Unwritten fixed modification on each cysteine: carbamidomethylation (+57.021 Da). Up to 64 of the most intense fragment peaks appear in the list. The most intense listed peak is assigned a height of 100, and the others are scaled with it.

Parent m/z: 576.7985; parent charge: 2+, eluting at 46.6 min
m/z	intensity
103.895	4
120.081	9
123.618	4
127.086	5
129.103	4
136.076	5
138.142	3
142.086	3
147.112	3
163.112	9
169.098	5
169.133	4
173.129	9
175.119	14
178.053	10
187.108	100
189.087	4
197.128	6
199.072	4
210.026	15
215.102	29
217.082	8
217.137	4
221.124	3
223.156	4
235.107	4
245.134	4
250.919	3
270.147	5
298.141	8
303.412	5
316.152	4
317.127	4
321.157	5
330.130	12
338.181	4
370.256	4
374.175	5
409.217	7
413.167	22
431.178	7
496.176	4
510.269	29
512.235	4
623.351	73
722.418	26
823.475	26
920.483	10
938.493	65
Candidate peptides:
1. DVDTVITAYR	0.99
Modified residues: none | Precursor error: +0.2 ppm | Bond coverage: 8 of 9 | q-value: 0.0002
Fragment annotation: 175.119 y1+, 338.181 y2+, 409.217 y3+, 510.269 y4+, 623.351 y5+, 722.418 y6+, 823.475 y7+, 938.493 y8+, 215.102 b2+, 330.130 b3+, 431.178 b4+, 321.157 y2-NH3+, 920.483 y8-H2O+, 413.167 b4-H2O+, 512.235 b5-H2O+, 187.108 a2+, 189.087 internal DT-CO, 199.072 internal DT-H2O, 217.082 internal DT, 235.107 internal AY, 298.141 internal VDT-H2O, 316.152 internal VDT, 136.076 immonium Y

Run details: The protease used was trypsin. Spectra were recorded on Q Exactive using HCD fragmentation.